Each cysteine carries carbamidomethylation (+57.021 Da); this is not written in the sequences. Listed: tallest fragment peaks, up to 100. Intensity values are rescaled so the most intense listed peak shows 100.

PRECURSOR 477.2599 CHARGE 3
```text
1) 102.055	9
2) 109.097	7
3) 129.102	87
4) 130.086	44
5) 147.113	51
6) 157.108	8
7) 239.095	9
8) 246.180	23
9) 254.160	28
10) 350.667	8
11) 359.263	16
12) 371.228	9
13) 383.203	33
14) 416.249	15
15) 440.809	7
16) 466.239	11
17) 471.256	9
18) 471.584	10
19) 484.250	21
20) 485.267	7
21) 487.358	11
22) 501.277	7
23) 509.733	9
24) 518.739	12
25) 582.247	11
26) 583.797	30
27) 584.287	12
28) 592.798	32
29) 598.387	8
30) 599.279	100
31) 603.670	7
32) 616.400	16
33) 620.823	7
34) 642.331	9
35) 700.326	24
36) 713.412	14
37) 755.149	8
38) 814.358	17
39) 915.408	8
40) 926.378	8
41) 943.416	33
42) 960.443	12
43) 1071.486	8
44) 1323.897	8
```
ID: RPETDTNEKLVK [almost certain]
Chemical formula: C60H104N18O22
Cleavages seen: 10 of 11
Taxon: Trypanosoma cruzi
Neutral mass: 1428.758 Da
Order not shown by the fragments: R1-P2
Assignments: immonium E 102.055 | y(1)-H2O 129.102 | y(1)-NH3 130.086 | y(1) 147.113 | y(2) 246.180 | b(2) 254.160 | b(6)^2+ 350.667 | y(3) 359.263 | int. EKL 371.228 | b(3) 383.203 | y(7)^2+ 416.249 | b(4)-H2O 466.239 | parent-H2O^3+ 471.256 | parent-NH3^3+ 471.584 | b(4) 484.250 | int. NEKL 485.267 | y(4) 487.358 | b(5)-NH3 582.247 | b(10)-H2O^2+ 583.797 | b(10)-NH3^2+ 584.287 | b(10)^2+ 592.798 | y(5)-H2O 598.387 | b(5) 599.279 | y(5) 616.400 | b(11)^2+ 642.331 | b(6) 700.326 | y(6)-NH3 713.412 | b(7) 814.358 | a(8) 915.408 | b(8)-NH3 926.378 | b(8) 943.416

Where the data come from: The study's record names Leishmania tarentolae and Trypanosoma cruzi cruzi. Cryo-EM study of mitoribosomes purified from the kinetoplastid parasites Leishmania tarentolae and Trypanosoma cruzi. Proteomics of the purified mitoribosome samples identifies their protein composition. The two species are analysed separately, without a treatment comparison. Protease: trypsin. Acquired on Q Exactive.